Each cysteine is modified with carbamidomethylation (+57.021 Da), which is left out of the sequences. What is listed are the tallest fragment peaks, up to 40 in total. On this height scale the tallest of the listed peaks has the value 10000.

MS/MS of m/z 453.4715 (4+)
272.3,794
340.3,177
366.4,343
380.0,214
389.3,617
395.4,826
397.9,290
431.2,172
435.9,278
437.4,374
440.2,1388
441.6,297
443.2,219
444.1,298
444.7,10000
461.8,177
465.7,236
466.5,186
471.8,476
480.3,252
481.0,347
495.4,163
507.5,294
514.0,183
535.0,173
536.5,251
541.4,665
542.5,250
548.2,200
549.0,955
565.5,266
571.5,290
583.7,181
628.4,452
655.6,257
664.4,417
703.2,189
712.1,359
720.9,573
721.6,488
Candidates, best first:
#1 DMAAYQNSEATQIIQK, 25%
#2 something unlisted, 75%
Observed mass: 1809.857 Da
Assigned peaks: 465.7 [y8 2+]

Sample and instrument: Material from Arabidopsis thaliana was analysed. Conditions of this sample: material: recombinant phototropin2 protein. The digestion used trypsin. Which instrument? LTQ Orbitrap. Expect fragment mass errors of up to 0.5 m/z.